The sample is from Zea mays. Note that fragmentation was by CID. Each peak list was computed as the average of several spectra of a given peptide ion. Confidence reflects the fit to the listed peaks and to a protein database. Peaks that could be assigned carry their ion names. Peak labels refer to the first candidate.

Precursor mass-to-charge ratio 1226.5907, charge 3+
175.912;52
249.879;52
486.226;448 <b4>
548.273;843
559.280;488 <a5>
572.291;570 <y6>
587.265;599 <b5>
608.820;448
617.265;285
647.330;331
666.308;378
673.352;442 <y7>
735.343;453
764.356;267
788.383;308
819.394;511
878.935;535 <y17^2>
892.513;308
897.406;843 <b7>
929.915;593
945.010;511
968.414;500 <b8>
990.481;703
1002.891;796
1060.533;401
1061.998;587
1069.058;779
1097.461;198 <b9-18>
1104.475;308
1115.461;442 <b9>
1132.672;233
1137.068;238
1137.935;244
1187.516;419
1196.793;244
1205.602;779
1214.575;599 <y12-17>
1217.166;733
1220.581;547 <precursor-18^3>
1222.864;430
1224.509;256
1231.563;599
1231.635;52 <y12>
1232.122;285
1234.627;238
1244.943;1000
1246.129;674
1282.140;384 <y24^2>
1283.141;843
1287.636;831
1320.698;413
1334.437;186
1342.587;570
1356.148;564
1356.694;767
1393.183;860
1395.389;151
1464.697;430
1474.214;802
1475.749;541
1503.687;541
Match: VWAETFYAM(ox)AENN(deam)VMFEGILLKPSM(ox)VTPGAEAK [0.35] or VWAETFYAM(ox)AEN(deam)NVMFEGILLKPSM(ox)VTPGAEAK [0.35] or VWAETFYAM(ox)AEN(deam)NVM(ox)FEGILLKPSMVTPGAEAK [0.10] or VWAETFYAMAEN(deam)NVM(ox)FEGILLKPSM(ox)VTPGAEAK [0.05]